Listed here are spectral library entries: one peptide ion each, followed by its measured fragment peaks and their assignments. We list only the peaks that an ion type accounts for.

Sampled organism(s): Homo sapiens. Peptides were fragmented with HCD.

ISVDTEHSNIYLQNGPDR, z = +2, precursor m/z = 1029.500
- 110.071,47 <imm. H>
- 175.118,68 <y1>
- 444.219,21 <y4>
- 558.269,18 <y5>
- 627.306,15 <b6-H2O>
- 686.323,26 <y6>
- 707.350,54 <y12++>
- 754.368,14 <a7>
- 782.361,38 <b7>
- 799.402,27 <y7>
- 813.882,18 <y14-NH3++>
- 822.394,24 <y14++>
- 869.413,16 <b8>
- 871.402,13 <y15-NH3++>
- 879.895,15 <y15++>
- 962.463,50 <y8>
- 963.935,14 <y17-H2O++>
- 972.937,19 <y17++>
- 983.439,16 <b9>
- 1020.494,64 <p-H2O++>
- 1020.979,100 <p-NH3++>
- 1096.523,14 <b10>
- 1189.581,16 <y10>
- 1259.590,16 <b11>
- 1276.612,89 <y11>
- 1413.699,45 <y12>
How sure: confident, 99%

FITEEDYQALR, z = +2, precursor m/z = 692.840
- 101.071,2 <imm. Q>
- 120.081,69 <imm. F>
- 136.076,6 <imm. Y>
- 175.119,16 <y1>
- 197.129,3 <int. IT-H2O>
- 203.103,14 <int. TE-CO>
- 213.087,2 <int. TE-H2O>
- 215.139,5 <int. IT>
- 231.098,15 <int. TE>
- 233.165,100 <a2>
- 261.160,25 <b2>
- 288.203,5 <y2>
- 344.198,4 <b3-H2O>
- 359.240,9 <y3>
- 360.139,3 <int. TEE>
- 362.207,6 <b3>
- 473.240,2 <b4-H2O>
- 487.299,7 <y4>
- 650.363,26 <y5>
- 765.389,19 <y6>
- 876.423,3 <y7-H2O>
- 894.433,33 <y7>
- 1005.467,3 <y8-H2O>
- 1023.475,22 <y8>
- 1106.510,4 <y9-H2O>
- 1124.523,87 <y9>
- 1237.609,2 <y10>
How sure: confident, 99%

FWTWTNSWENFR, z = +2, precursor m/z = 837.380
- 120.081,100 <imm. F>
- 158.092,7 <y1-NH3>
- 159.091,58 <imm. W>
- 175.119,26 <y1>
- 216.097,14 <int. TN>
- 260.139,11 <int. WT-CO>
- 288.133,14 <int. WT>
- 306.160,54 <a2>
- 334.154,67 <b2>
- 417.188,10 <b3-H2O>
- 435.204,8 <b3>
- 436.228,26 <y3>
- 565.277,9 <y4>
- 751.348,11 <y5>
- 828.365,9 <p-H2O++>
- 952.430,24 <y7>
- 1053.480,81 <y8>
- 1239.552,48 <y9>
- 1340.598,93 <y10>
How sure: confident, 99%